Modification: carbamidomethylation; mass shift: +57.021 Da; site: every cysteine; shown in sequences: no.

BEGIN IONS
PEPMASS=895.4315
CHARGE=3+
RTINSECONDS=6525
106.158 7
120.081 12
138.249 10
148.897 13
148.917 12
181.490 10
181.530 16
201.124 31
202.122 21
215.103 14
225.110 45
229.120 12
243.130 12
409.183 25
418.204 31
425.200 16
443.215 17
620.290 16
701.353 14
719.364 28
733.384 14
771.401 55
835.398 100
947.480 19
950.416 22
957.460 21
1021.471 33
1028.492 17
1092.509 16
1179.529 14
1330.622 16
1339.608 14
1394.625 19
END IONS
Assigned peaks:
* 409.183 = y3 +SM(+15.99)R
* 835.398 = y7
* 418.204 = y7++
* 950.416 = y8 +D
* 1021.471 = y9 +A
* 1092.509 = y10 +A
* 1179.529 = y11 +S
* 1394.625 = y14 +GGT
* 229.120 = b2 +EV
* 443.215 = b4 +VD
* 719.364 = b6 +YL
* 947.480 = b8 +ID
* 771.401 = y7-CH4SO
* 1330.622 = y14-CH4SO
* 425.200 = b4-H2O
* 701.353 = b6-H2O
* 201.124 = a2
* 215.103 = int. VD
* 120.081 = Imm-F
Peptide matches: {"EVVDYLIDPFVGGTSAADPESLSM(+15.99)R": "probable, 90%"}
Mods: oxidation on M24
Elemental formula: C117H182N28O42S
Calculated mass: 2683.2687 Da
Error: +1.5 ppm
Bonds covered: 11 of 24
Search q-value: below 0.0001
Protein match: Protoporphyrinogen oxidase (KIW84_035326, A0A9D4Y5T2)
Neutral mass: 2683.273 Da

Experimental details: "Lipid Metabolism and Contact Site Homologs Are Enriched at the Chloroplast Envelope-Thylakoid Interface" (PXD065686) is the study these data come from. The origin of the sample is Lathyrus oleraceus. The sample was digested using trypsin. Tandem mass spectra were obtained on Orbitrap Eclipse.